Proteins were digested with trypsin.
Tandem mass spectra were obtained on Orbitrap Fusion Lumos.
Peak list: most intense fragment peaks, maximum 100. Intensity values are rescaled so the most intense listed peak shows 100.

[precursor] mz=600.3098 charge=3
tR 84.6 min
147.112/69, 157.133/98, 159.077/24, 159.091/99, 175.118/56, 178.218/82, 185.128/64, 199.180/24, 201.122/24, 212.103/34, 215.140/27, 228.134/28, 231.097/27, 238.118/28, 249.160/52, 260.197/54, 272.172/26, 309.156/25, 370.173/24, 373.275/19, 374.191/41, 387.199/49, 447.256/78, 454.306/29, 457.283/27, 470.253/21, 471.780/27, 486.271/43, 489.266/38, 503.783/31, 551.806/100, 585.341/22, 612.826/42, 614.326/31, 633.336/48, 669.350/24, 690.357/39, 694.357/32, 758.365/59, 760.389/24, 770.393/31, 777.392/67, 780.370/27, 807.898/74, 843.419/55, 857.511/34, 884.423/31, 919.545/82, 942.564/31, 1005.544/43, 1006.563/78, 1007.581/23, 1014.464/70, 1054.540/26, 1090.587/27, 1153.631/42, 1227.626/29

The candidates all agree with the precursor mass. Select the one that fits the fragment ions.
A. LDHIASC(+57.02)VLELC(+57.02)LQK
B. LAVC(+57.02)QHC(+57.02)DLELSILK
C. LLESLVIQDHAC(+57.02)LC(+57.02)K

B
Matched fragment ions of the b and y series: 2 for A, 10 for B and 3 for C.

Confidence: very high, 99%
Ion assignments: 157.133 -> a2, 807.898 -> y13 2+, 147.112 -> y1, 185.128 -> b2, 758.365 -> y12 2+, 843.419 -> y14 2+, 260.197 -> y2, 614.326 -> y10 2+, 1227.626 -> y10, 1090.587 -> y9, 669.350 -> y11-H2O 2+, 373.275 -> y3